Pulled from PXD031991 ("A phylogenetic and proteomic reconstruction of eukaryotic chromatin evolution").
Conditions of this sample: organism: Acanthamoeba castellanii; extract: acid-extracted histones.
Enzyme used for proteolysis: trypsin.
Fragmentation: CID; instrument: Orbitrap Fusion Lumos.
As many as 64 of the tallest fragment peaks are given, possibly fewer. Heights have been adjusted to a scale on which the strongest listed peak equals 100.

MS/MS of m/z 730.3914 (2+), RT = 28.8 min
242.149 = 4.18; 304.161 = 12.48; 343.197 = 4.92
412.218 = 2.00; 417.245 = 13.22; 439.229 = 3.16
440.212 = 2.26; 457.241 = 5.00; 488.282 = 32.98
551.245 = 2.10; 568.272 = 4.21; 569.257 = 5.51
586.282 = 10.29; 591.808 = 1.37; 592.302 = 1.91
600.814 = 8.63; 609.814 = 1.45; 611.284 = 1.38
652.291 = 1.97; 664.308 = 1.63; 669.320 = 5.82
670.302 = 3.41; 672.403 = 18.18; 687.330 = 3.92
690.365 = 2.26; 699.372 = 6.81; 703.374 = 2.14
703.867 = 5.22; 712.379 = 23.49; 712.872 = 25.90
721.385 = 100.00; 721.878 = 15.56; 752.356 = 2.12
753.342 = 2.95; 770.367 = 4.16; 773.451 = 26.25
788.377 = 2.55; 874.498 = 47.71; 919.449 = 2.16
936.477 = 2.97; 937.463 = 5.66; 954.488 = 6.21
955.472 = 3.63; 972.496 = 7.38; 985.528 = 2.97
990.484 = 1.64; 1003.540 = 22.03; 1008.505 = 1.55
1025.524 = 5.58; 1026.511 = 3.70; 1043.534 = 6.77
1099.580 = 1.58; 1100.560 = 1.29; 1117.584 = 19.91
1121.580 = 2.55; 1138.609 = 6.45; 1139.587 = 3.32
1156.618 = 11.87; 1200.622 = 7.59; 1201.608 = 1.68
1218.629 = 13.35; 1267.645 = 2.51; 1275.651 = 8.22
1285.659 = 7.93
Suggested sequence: (prop)-KGTNETTK(prop)AIER, probability 90%
Formula: C61H106N18O23
Calculated monoisotopic mass: 1458.7678 Da
Mass error: +0.3 ppm
Explained intensity: 83%
From protein: Large ribosomal subunit protein eL8 (rpl7ae, A0A060HL12)
Residues: 34-45
Assignments: 242.149 b2 | 304.161 y2 | 343.197 b3 | 417.245 y3 | 439.229 b4-H2O | 440.212 b4-NH3 | 457.241 b4 | 488.282 y4 | 568.272 b5-H2O | 569.257 b5-NH3 | 586.282 b5 | 600.814 y10-H2O 2+ | 609.814 y10 2+ | 669.320 b6-H2O | 670.302 b6-NH3 | 672.403 y5 | 687.330 b6 | 721.385 p-H2O 2+ | 721.878 p-NH3 2+ | 770.367 b7-H2O | 773.451 y6 | 788.377 b7 | 874.498 y7 | 954.488 b8-H2O | 955.472 b8-NH3 | 972.496 b8 | 985.528 y8-H2O | 1003.540 y8 | 1025.524 b9-H2O | 1026.511 b9-NH3 | 1043.534 b9 | 1099.580 y9-H2O | 1100.560 y9-NH3 | 1117.584 y9 | 1138.609 b10-H2O | 1139.587 b10-NH3 | 1156.618 b10 | 1200.622 y10-H2O | 1201.608 y10-NH3 | 1218.629 y10 | 1267.645 b11-H2O | 1275.651 y11 | 1285.659 b11